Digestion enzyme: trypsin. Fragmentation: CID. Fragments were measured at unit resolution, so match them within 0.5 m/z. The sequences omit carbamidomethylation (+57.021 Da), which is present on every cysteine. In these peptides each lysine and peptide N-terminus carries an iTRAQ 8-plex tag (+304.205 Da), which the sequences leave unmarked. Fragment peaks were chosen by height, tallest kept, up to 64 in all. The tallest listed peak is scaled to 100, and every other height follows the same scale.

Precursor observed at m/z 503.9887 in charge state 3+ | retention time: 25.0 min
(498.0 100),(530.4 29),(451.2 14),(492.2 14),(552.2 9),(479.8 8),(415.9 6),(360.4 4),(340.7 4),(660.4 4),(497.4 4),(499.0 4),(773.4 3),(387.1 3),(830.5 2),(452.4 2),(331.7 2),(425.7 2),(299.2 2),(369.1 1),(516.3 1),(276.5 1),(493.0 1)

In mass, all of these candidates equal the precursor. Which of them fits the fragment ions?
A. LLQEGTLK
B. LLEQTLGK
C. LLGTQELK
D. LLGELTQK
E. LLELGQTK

E, LLELGQTK. Looking at matched b and y ions, we get 1 for A, 3 for B, 1 for C, 3 for D and 9 for E.

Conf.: 99%
Ions assigned:
340.7,y3(2+)
360.4,y4-H2O(2+)
387.1,b4(2+)
415.9,b5(2+)
451.2,y1
452.4,y1 M+1
479.8,b6(2+)
498.0,prec-H2O(3+)
530.4,b7(2+)
552.2,y2
660.4,b3
773.4,b4
830.5,b5